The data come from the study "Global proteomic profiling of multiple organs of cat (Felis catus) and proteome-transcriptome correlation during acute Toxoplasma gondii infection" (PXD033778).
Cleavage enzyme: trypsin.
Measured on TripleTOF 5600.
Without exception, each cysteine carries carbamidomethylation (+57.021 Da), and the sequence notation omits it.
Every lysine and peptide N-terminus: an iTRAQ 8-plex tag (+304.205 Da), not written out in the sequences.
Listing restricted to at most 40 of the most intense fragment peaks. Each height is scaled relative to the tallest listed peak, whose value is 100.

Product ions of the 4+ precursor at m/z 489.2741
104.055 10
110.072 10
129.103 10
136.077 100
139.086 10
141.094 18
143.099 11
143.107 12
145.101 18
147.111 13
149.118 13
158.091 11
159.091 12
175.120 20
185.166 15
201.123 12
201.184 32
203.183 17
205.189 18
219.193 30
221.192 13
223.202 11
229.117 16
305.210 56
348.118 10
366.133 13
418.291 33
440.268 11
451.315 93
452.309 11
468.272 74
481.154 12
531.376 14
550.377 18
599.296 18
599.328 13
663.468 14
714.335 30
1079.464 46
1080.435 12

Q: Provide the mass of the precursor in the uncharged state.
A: First m/z − 1.00728, then × 4: 1953.067 Da.

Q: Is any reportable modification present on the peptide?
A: Modifications to report: none.

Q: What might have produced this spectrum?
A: YMDSYDIVLVK (confidence 0.99)

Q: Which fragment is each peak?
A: y1 = 451.315 | y2 = 550.377 | y3 = 663.468 | b1 = 468.272 | b2 = 599.328 | b3 = 714.335 | b6 = 1079.464 | internal DI-CO = 201.123 | internal DI = 229.117 | internal DSYD = 481.154 | immonium M = 104.055 | immonium Y = 136.077 | tag ion = 305.210